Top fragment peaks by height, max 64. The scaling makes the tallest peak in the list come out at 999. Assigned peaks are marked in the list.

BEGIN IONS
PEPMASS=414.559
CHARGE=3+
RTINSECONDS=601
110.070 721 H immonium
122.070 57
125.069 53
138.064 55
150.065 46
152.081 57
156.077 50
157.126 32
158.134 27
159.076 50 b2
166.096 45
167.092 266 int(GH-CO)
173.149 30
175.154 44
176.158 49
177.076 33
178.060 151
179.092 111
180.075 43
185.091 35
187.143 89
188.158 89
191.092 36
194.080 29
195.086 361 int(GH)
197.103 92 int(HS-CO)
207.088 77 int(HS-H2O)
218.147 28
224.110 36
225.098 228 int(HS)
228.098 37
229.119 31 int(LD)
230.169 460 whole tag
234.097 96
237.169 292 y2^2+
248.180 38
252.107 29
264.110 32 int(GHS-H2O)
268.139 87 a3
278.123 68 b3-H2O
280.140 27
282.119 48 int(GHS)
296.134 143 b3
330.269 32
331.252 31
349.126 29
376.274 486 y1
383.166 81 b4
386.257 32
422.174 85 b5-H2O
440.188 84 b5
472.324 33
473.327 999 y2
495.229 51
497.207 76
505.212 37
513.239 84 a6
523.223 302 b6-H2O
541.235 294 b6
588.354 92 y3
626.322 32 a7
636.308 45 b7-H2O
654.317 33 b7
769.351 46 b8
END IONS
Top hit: TGHSGTLDPK(tmt)
Confidence in the match: 0.99
Not ruled out: none close
Modified residues: a TMT 6/10/11-plex tag on K10; Molecular formula: C50[13C]4H89N14[15N]O18; Explained intensity: 76%; Measured neutral mass: 1240.655 Da; Order not shown by the fragments: T1-G2

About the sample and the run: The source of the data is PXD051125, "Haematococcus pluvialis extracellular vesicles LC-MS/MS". The sample: organism: Haematococcus pluvialis; material: extracellular vesicles from culture medium; treatment: high light (350 µmol/m2/s) and sodium acetate (45 mM) stress; extract: exosome protein extraction kit, tryptic peptides; method: TMT labelling, HPLC fractionation, LC-MS/MS. The proteins underwent trypsin digestion.